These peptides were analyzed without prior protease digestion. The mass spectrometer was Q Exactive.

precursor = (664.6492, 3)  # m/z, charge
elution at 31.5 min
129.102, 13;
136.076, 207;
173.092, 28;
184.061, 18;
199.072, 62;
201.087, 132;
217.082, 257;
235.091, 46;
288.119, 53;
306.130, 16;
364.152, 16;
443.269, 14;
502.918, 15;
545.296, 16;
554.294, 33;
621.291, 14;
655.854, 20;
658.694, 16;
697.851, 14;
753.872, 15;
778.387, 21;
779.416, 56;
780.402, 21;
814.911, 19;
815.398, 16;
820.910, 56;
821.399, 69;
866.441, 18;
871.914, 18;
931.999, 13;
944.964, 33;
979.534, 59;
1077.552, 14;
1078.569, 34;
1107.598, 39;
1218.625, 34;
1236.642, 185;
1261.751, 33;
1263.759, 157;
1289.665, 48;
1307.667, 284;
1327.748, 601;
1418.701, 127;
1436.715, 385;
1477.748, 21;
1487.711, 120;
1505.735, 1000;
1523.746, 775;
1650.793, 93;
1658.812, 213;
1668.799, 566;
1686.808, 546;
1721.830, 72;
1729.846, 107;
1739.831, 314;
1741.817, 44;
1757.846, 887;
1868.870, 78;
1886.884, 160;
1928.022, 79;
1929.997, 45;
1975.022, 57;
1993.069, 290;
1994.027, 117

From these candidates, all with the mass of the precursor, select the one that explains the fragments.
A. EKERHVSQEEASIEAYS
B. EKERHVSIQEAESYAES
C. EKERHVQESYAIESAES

B.

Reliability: 99%
Assignments: b13-18 at 1505.735, b15 at 1757.846, b13 at 1523.746, b14-18 at 1668.799, b14 at 1686.808, b12 at 1436.715, b15-18 at 1739.831, b11 at 1307.667, y2-18 at 217.082, a14 at 1658.812, immonium Y at 136.076, b10 at 1236.642, b16 at 1886.884, int(EA) at 201.087, b12-18 at 1418.701, a15 at 1729.846, b16-18 at 1868.870, b8 at 979.534, b6 at 779.416, y3-18 at 288.119, b11-18 at 1289.665, y2 at 235.091, b9 at 1107.598, b10-18 at 1218.625, b9^2 at 554.294, int(EA-28) at 173.092, b7 at 866.441, b9-18^2 at 545.296, int(YAE) at 364.152, y3 at 306.130, b13-17^2 at 753.872